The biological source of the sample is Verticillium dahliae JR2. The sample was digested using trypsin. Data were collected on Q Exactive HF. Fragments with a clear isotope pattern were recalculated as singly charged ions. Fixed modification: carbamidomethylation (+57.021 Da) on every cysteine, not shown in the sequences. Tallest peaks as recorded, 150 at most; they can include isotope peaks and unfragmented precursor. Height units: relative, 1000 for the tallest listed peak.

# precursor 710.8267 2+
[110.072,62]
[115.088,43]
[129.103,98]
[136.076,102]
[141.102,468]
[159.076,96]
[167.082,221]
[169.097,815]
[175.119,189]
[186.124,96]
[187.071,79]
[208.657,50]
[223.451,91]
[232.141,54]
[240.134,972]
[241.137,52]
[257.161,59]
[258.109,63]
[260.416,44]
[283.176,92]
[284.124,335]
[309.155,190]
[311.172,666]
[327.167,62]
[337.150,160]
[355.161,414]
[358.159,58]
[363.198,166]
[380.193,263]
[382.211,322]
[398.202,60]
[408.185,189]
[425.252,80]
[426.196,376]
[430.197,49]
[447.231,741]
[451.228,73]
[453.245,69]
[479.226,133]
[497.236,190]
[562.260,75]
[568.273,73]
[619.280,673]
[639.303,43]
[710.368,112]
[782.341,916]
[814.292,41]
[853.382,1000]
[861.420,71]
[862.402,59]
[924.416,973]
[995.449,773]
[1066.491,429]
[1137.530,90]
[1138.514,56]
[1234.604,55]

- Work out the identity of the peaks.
  853.382 → y9+
924.416 → y10+
240.134 → int APA
782.341 → y8+
169.097 → int AP
995.449 → y11+
447.231 → y5+
619.280 → y7+
311.172 → int APAA
141.102 → int AP-CO
1066.491 → y12+
355.161 → b4+
426.196 → b5+
284.124 → b3+
382.211 → int PAAAA
497.236 → b6+
175.119 → y1+
408.185 → b5-H2O+
337.150 → b4-H2O+
479.226 → b6-H2O+
136.076 → Imm-Y
159.076 → a2+
1137.530 → y13+
187.071 → b2+
562.260 → y6+
568.273 → b7+
453.245 → int PAAAAA
327.167 → a4+
398.202 → a5+
232.141 → y2+
241.137 → int APA isotope
639.303 → b8+

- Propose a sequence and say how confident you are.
  DAPAAAAAYGDSAGGR [99%]

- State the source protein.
  RRM domain-containing protein (BJF96_g9588, A0A2J8E242), residues 315 to 330.

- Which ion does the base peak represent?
  The signal at m/z 853.382 is annotated y9+: the last 9 residues (AYGDSAGGR), charge 1+.

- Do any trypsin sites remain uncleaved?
  None were missed.

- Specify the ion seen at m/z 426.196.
  The m/z 426.196 peak is b5+, meaning the first 5 residues (DAPAA), charge 1+.